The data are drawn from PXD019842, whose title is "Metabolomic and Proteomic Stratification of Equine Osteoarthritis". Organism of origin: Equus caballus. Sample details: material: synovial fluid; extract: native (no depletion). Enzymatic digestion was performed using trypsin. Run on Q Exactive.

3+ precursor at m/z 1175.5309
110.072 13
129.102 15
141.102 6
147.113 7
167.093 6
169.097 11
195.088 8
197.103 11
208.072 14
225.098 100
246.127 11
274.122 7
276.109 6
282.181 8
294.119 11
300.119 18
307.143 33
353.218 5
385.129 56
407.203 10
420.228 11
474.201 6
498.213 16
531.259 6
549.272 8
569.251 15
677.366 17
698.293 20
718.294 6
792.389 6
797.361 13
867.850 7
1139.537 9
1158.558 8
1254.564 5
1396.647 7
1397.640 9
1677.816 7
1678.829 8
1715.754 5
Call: SHC(+57.02)IAEVKEDDLPSDLPALAADFAEDKEIC(+57.02)K and a calcium ion in place of two protons (+37.947 Da), position not fixed by the fragments, 90%
Protein match: Albumin (ALB, P35747) | Position in protein: 310-340 | Species: Equus caballus
Assigned peaks:
ion	m/z
y1	147.113
y2	307.143
y3	420.228
y4	549.272
y5	677.366
y6	792.389
y9	1139.537
y10	1254.564
y12	1396.647
y15	1677.816
b2	225.098
b3	385.129
b4	498.213
b5	569.251
b6	698.293
b7	797.361
b12²⁺	718.294
b15²⁺	867.850
y1-H2O	129.102
y4-H2O	531.259
a2	197.103
internal-PA-CO	141.102
internal-PA	169.097
internal-C(+57.02)I-CO	246.127
internal-C(+57.02)I	274.122
internal-LPA	282.181
internal-PSD	300.119
internal-PALA	353.218
internal-C(+57.02)IAE	474.201
Imm-H	110.072
y12+i	1397.640
y15+i	1678.829